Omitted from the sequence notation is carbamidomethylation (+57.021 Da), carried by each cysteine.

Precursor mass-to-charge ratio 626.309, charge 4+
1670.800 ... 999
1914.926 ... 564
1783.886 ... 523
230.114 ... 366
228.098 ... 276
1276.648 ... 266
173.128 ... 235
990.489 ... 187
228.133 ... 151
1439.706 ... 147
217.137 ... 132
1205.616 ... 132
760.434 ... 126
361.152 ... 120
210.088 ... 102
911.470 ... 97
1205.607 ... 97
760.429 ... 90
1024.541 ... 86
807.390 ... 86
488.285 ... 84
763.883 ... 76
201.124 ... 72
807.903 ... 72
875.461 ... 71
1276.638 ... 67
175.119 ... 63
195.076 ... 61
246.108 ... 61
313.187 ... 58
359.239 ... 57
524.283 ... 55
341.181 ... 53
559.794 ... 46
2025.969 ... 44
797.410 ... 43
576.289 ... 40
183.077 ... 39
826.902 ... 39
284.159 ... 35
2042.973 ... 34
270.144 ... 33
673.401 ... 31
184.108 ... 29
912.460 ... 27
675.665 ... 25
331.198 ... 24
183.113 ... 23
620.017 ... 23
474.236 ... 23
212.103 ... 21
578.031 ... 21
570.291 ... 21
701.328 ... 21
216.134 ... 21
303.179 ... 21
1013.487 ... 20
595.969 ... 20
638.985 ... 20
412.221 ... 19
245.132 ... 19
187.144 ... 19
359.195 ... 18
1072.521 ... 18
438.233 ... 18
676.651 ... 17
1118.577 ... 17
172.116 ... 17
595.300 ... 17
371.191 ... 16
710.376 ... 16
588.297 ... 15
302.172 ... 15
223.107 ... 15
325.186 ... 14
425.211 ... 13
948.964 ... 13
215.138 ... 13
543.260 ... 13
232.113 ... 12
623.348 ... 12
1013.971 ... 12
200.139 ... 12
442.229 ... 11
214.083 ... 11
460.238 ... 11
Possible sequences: {"ASSLTQMIGSSYASKDDSGKEIAR": "almost certain, 99%"}
Molecular formula: C103H172N30O40S | Calculated monoisotopic mass: 2501.2068 Da | Explained intensity: 78% | Backbone bonds with an ion: 19 of 23 | Source protein: Putative CRISPR-associated protein Cas7 (cas7-2, A0A060HTS9) | Location: 271-294 | Organism: Nitrososphaera viennensis | Residues the ladder does not order: A1-S3, G19-K20, I22-A23
Ions assigned: 173.128 = int(SL-CO) | 175.119 = y1 | 183.113 = int(SL-H2O) | 187.144 = int(LT-CO) | 201.124 = int(SL) | 212.103 = int(TQ-H2O) | 215.138 = int(LT) | 216.134 = int(SK) | 217.137 = int(MI-CO) | 228.098 = b3-H2O | 230.114 = int(TQ) | 245.132 = int(MI) | 246.108 = b3 | 284.159 = int(SLT-H2O) | 302.172 = int(SLT) | 331.198 = a4 | 341.181 = b4-H2O | 359.195 = b4 | 359.239 = y3 | 361.152 = int(TQM) | 438.233 = y8²⁺ | 442.229 = b5-H2O | 460.238 = b5 | 474.236 = int(LTQM) | 488.285 = y4 | 559.794 = y10²⁺ | 570.291 = b6-H2O | 588.297 = b6 | 595.300 = y17³⁺ | 638.985 = y18³⁺ | 673.401 = y6 | 701.328 = b7-H2O | 760.429 = y7 | 763.883 = y14²⁺ | 807.390 = y15²⁺ | 826.902 = y16-H2O²⁺ | 875.461 = y8 | 948.964 = y18-H2O²⁺ | 990.489 = y9 | 1013.487 = y19-NH3²⁺ | 1072.521 = y20²⁺ | 1118.577 = y10 | 1205.616 = y11 | 1276.648 = y12 | 1439.706 = y13 | 1670.800 = y16 | 1783.886 = y17 | 1914.926 = y18 | 2025.969 = y19-NH3 | 2042.973 = y19

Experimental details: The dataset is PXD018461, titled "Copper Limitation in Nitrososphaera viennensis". The biological material was derived from Nitrososphaera viennensis EN76. Sample details: strain: EN76; material: cells; treatment: copper limitation (TETA chelator); time: 13 days; extract: TRIzol protein extract. Protein digestion was performed with trypsin. Spectrometer: Q Exactive Plus. Fragment m/z values are singly charged equivalents where a charge could be assigned, and as recorded otherwise.